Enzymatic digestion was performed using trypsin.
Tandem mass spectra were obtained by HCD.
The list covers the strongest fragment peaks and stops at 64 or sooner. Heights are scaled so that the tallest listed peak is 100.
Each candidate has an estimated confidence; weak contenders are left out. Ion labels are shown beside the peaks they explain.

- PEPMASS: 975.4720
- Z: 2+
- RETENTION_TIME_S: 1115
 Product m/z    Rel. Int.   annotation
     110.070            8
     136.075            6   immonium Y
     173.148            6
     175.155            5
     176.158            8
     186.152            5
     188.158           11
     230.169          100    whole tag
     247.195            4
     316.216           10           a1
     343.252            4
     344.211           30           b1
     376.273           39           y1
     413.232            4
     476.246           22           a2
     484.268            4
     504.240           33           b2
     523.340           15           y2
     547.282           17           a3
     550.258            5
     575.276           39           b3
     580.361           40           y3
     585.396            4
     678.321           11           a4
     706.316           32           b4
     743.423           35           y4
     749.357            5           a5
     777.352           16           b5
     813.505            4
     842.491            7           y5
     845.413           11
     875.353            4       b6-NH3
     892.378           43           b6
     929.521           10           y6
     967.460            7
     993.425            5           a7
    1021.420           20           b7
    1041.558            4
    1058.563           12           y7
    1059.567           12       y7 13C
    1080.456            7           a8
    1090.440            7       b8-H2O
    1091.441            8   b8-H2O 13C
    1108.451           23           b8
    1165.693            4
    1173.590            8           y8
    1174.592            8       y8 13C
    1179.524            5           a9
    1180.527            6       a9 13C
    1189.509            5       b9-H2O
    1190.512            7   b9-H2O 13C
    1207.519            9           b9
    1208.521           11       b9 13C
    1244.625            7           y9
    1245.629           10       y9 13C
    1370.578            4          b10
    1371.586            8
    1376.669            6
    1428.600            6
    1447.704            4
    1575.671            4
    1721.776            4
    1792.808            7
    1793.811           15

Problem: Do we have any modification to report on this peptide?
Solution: Reportable modification: yes; a TMT 6/10/11-plex tag on the N-terminus, carbamidomethylation on C2 and a TMT 6/10/11-plex tag on K13.

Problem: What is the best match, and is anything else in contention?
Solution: [TMT6plex]-NC[Carbamidomethyl]AMADESVYGFK[TMT6plex]
How sure: high

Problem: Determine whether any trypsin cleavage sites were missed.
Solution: No missed sites.

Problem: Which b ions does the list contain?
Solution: b1, b2, b3, b4, b5, b6, b7, b8, b9 and b10.

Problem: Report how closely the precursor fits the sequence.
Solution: The m/z calculates to 975.4787, so the error is -6.9 ppm.

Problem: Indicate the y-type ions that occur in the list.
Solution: y1, y2, y3, y4, y5, y6, y7, y8 and y9.